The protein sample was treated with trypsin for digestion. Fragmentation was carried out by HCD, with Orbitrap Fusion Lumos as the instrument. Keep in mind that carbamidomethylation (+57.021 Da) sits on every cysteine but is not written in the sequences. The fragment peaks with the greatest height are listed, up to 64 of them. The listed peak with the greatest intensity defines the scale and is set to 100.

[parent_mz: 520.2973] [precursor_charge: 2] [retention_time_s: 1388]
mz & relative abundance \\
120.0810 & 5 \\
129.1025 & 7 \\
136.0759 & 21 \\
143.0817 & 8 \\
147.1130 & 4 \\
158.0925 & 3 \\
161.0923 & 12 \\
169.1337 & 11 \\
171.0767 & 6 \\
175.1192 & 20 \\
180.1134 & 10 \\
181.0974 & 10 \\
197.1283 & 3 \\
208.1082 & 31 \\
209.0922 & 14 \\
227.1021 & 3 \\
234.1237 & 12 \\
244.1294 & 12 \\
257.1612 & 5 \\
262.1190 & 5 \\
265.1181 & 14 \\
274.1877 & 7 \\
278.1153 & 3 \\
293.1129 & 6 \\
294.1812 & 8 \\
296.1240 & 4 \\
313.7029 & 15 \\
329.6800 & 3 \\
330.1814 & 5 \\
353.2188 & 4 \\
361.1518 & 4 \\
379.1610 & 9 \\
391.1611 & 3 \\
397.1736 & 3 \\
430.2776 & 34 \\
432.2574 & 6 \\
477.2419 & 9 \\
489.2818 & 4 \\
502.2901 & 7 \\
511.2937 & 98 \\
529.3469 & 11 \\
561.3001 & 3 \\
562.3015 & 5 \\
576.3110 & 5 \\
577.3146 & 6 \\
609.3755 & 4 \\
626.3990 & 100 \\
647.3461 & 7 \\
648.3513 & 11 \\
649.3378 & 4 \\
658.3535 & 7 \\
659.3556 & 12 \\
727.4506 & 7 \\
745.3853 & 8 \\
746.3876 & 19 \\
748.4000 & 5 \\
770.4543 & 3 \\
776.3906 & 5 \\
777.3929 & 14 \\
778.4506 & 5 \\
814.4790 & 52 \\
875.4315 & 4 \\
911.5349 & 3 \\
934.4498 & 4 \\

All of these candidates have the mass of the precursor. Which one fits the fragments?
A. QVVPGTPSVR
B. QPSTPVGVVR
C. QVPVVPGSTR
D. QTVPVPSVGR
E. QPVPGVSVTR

B, which is QPSTPVGVVR. b and y ions matched: 3 for A, 9 for B, 2 for C, 2 for D and 3 for E.

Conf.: 99%
Peak assignments:
m/z 175.1192: y1
m/z 274.1877: y2
m/z 430.2776: y4
m/z 529.3469: y5
m/z 626.3990: y6
m/z 313.7029: y6 2+
m/z 727.4506: y7
m/z 814.4790: y8
m/z 911.5349: y9
m/z 158.0925: y1-NH3
m/z 257.1612: y2-NH3
m/z 609.3755: y6-NH3
m/z 208.1082: b2-H2O
m/z 209.0922: b2-NH3
m/z 296.1240: b3-NH3
m/z 397.1736: b4-NH3
m/z 649.3378: b7-H2O
m/z 748.4000: b8-H2O
m/z 511.2937: prec-H2O 2+
m/z 169.1337: internal PV-CO
m/z 197.1283: internal PV
m/z 353.2188: internal PVGV